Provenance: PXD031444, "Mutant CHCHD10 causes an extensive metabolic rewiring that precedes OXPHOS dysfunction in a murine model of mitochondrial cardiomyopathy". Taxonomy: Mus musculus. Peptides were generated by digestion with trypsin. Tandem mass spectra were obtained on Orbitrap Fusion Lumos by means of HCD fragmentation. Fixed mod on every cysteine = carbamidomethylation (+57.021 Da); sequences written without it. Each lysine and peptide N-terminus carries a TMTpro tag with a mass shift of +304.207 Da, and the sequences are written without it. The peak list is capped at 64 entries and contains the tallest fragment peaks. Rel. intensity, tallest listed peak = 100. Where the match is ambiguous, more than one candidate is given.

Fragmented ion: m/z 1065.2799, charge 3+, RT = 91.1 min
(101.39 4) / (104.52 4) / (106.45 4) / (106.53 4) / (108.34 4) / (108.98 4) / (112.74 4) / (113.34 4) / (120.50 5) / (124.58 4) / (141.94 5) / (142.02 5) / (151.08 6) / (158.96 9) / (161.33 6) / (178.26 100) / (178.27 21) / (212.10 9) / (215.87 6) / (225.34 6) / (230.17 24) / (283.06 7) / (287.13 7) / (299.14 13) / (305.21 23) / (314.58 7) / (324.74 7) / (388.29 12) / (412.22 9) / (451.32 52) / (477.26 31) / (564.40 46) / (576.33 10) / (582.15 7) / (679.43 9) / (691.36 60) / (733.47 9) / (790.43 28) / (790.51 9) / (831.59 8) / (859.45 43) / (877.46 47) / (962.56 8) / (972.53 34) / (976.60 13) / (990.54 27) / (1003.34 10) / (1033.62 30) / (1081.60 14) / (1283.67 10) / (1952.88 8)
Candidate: GDVDVSIPNIEGDLKGPSLDIK, near certain, 99%
Molecular formula: C123[13C]21H240N28[15N]6O45
Calculated mass: 3192.8063 Da
Precursor error: +3.6 ppm
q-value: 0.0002
Neutral mass: 3192.818 Da
Ions assigned: 212.10 int PN | 305.21 cleaved tag | 412.22 int SIPN | 451.32 y1+ | 477.26 b2+ | 564.40 y2+ | 576.33 b3+ | 679.43 y3+ | 691.36 b4+ | 733.47 y8++ | 790.43 b5+ | 859.45 b6-H2O+ | 877.46 b6+ | 972.53 b7-H2O+ | 976.60 y6+ | 990.54 b7+ | 1033.62 y7+